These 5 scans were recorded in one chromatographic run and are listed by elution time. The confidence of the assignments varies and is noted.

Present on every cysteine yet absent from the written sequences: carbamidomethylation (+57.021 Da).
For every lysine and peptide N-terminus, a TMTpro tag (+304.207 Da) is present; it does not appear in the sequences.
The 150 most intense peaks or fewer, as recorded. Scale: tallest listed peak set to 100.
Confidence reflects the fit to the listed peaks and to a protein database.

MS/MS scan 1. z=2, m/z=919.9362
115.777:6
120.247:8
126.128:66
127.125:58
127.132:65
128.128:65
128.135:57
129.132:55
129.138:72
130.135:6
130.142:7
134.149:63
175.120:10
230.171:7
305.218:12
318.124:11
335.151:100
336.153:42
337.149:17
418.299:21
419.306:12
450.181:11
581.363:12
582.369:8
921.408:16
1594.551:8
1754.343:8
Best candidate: no confident match

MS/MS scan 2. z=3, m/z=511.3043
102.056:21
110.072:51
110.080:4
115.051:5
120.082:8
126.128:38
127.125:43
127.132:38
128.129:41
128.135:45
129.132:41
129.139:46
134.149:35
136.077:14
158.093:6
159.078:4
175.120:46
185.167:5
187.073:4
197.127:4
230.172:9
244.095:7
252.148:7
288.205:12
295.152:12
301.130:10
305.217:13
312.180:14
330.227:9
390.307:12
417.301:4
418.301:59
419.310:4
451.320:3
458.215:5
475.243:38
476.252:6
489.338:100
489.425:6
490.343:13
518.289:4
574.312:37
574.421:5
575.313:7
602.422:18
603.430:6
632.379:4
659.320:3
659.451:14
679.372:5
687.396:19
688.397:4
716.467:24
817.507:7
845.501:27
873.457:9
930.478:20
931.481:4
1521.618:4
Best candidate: unassigned

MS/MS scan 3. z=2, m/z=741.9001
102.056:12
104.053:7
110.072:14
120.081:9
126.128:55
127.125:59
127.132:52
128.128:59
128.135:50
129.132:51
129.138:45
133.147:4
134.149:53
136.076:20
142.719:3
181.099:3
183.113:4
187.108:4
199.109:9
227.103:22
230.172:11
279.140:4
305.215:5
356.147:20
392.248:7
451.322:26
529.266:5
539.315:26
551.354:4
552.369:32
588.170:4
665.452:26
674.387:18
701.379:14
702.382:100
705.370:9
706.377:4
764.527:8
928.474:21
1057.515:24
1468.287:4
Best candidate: no confident match

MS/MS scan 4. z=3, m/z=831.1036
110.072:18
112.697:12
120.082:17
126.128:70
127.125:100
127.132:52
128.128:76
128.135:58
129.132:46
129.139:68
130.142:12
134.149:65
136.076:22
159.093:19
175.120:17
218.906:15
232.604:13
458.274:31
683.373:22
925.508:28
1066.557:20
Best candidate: ASGYLELSNWPEVAPDPSVR - 0.90
Marked peaks: tag reporter 126.128, tag reporter 127.125, tag reporter 127.132, tag reporter 128.128, tag reporter 128.135, tag reporter 129.132, tag reporter 129.139, tag reporter 130.142, tag reporter 134.149, immonium Y 136.076, immonium W 159.093, y1 175.120, y4 458.274, b4 683.373, b6 925.508, y10 1066.557

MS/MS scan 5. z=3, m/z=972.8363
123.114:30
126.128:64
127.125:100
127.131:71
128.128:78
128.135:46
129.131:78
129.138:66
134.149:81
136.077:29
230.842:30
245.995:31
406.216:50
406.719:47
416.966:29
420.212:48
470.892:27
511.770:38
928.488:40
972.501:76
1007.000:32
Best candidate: unidentified

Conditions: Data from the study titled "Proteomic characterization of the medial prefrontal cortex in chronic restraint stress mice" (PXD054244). The sample originates from Mus musculus. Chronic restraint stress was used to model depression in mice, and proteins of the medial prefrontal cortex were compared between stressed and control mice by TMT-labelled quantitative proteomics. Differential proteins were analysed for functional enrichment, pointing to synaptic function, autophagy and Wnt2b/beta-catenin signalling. The digestion used trypsin. Measured on Orbitrap Fusion Lumos.